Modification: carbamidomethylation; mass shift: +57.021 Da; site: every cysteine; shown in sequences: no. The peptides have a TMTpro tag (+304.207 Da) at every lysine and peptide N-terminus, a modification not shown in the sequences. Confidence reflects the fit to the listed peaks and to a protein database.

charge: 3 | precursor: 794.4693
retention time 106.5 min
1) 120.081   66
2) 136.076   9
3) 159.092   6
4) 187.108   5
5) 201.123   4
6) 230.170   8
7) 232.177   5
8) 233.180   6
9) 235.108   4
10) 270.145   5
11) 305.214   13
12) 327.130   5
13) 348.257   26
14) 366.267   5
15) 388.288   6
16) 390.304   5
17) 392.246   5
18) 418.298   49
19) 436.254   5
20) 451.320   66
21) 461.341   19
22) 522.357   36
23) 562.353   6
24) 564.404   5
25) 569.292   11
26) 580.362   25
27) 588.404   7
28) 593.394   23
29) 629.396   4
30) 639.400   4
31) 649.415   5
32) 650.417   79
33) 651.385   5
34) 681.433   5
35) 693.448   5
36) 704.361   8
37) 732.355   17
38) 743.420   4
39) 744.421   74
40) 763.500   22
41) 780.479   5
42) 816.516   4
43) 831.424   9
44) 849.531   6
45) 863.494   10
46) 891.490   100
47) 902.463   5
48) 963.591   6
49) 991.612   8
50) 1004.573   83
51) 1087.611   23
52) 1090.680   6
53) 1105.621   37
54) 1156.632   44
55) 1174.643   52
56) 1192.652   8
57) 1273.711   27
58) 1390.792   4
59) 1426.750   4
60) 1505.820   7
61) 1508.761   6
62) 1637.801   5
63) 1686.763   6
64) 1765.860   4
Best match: LPNDFLTSVVDLIGAAK
ID confidence: 0.99
Chemical formula: C97[13C]14H183N21[15N]4O31 | Calculated monoisotopic mass: 2380.3863 Da | Matched intensity: 72% | Bonds covered: 15 of 16 | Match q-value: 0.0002 | Neutral mass: 2380.386 Da | Residues whose order the peaks leave open: P2-N3
Assignments:
120.081 → imm F
187.108 → internal SV
305.214 → tag ion
327.130 → internal PND
390.304 → a1
418.298 → b1
451.320 → y1
522.357 → y2
593.394 → y3
629.396 → b3
650.417 → y4
744.421 → b4
763.500 → y5
863.494 → a5
891.490 → b5
991.612 → y7
1004.573 → b6
1087.611 → b7-18
1090.680 → y8
1105.621 → b7
1174.643 → b8-18
1192.652 → b8
1273.711 → b9-18
1390.792 → b10
1505.820 → b11

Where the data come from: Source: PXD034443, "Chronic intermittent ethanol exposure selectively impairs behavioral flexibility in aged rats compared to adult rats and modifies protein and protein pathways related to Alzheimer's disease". The origin of the sample is Rattus norvegicus. Sample details: material: hippocampus; time: aged (70 weeks old at start); tmt mix: ethanol gavage and water gavage rats; fraction: 24. The digest was prepared with trypsin. Mass spectrometer used: Q Exactive HF.